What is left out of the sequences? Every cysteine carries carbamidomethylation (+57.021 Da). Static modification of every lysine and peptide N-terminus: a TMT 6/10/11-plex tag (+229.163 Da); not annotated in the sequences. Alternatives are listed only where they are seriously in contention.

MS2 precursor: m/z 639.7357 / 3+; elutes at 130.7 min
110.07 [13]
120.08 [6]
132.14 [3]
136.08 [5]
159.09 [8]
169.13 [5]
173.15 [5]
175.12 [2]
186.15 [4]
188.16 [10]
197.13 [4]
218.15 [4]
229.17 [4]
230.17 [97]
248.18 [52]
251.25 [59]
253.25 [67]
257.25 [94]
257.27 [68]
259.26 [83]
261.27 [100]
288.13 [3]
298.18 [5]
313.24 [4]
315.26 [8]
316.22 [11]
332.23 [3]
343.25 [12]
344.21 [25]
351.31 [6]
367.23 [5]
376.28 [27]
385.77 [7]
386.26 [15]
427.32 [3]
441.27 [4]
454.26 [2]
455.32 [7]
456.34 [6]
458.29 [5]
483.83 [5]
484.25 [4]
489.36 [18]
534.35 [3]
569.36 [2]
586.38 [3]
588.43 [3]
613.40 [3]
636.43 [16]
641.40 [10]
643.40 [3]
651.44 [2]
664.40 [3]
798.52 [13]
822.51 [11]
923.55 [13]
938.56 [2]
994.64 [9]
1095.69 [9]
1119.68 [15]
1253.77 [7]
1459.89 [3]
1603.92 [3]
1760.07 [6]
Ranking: {"NPKPVTWFLK": "99%"}
Chemical formula: C85[13C]12H152N17[15N]3O19 | Precursor mass error: -0.2 ppm | Explained intensity: 29% | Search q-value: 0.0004 | Source protein: E3 ubiquitin-protein ligase MARCH2 (MGAL_10B009462, A0A8B6F544) | Position in protein: 169-178 | Residues the ladder does not order: P4-V5
Peak annotations:
m/z 376.28: y1 +K
m/z 489.36: y2 +L
m/z 636.43: y3 +F
m/z 822.51: y4 +W
m/z 923.55: y5 +T
m/z 1119.68: y7 +PV
m/z 344.21: b1 +N
m/z 441.27: b2 +P
m/z 798.52: b3 +K
m/z 994.64: b5 +PV
m/z 1095.69: b6 +T
m/z 641.40: b7 2+ +W
m/z 316.22: a1
m/z 120.08: F immonium
m/z 159.09: W immonium
m/z 230.17: intact tag

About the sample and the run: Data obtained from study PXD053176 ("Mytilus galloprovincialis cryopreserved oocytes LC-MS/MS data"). The sample was prepared from Mytilus galloprovincialis. Sample details: material: oocytes; multiplexed conditions: seawater control, DMSO 1.5 M, ethylene glycol 1.5 M, each cryoprotectant with flash freezing or monitored slow freezing; fraction: 8. Proteins were digested with trypsin. These spectra were measured on LTQ Orbitrap Elite.